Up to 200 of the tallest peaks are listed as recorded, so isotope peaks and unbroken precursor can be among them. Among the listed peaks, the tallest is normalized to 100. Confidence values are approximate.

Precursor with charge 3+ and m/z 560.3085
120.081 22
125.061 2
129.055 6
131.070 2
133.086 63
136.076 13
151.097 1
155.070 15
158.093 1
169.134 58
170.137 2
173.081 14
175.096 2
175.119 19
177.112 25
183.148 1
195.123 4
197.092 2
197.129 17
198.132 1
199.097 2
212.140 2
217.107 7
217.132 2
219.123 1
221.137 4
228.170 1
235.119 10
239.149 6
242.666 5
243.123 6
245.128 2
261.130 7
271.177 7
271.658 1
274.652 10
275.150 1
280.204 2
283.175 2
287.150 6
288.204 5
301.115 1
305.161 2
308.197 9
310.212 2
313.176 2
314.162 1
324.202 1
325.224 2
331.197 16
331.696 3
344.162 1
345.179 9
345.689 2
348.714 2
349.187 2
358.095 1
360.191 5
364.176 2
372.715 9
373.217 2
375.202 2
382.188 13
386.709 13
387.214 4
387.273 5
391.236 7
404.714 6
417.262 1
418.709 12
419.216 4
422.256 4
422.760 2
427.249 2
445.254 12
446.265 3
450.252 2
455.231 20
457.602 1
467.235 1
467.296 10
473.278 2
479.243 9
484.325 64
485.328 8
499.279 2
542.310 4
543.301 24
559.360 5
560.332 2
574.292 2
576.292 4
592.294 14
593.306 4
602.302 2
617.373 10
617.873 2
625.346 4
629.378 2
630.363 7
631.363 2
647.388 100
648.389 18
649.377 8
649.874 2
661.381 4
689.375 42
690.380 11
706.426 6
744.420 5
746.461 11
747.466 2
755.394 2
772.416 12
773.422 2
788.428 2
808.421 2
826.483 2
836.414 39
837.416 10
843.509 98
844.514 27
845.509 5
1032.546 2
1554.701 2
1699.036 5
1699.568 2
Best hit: FPHPPLM(ox)PVYPVLR, 99%
Precursor mass error: -1.7 ppm
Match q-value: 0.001
Measured neutral mass: 1677.904 Da
Order taken from the database: F1-P2
Fragment annotation:
m/z 120.081: imm F
m/z 136.076: imm Y
m/z 158.093: y1-NH3
m/z 169.134: internal PV-CO
m/z 170.137: internal PV-CO iso1
m/z 175.119: y1
m/z 197.129: internal PV
m/z 198.132: internal PV iso1
m/z 217.132: a2
m/z 235.119: internal PH
m/z 242.666: y4²⁺
m/z 245.128: b2
m/z 271.177: y2-NH3
m/z 288.204: y2
m/z 308.197: internal PPL
m/z 310.212: internal PVL
m/z 324.202: y5²⁺
m/z 344.162: internal M(ox)PV
m/z 360.191: internal PVY
m/z 364.176: b3-H2O
m/z 382.188: b3
m/z 387.273: y3
m/z 418.709: b7²⁺
m/z 422.256: y7²⁺
m/z 422.760: y7²⁺ iso1
m/z 445.254: internal HPPL
m/z 455.231: internal PPLM(ox)
m/z 467.235: b8²⁺
m/z 467.296: y4-NH3
m/z 473.278: internal YPVL
m/z 479.243: b4
m/z 484.325: y4
m/z 485.328: y4 iso1
m/z 542.310: internal PHPPL
m/z 576.292: b5
m/z 617.373: y11-CH4SO²⁺
m/z 617.873: y11-CH4SO²⁺ iso1
m/z 630.363: y5-NH3
m/z 631.363: y5-NH3 iso1
m/z 647.388: y5
m/z 648.389: y5 iso1
m/z 649.377: y11²⁺
m/z 649.874: y11²⁺ iso1
m/z 661.381: a6
m/z 689.375: b6
m/z 690.380: b6 iso1
m/z 746.461: y6
m/z 747.466: y6 iso1
m/z 772.416: b7-CH4SO
m/z 773.422: b7-CH4SO iso1
m/z 808.421: a7
m/z 826.483: y7-NH3
m/z 836.414: b7
m/z 837.416: b7 iso1
m/z 843.509: y7
m/z 844.514: y7 iso1
m/z 1032.546: b9

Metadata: Sample conditions: organism: Anoplocephala perfoliata; material: excretory-secretory products (culture supernatant of adult worms); medium: supplemented DMEM; time: 5 h in vitro maintenance. Digestion of the proteins employed trypsin. Instrument for these spectra: Q Exactive HF.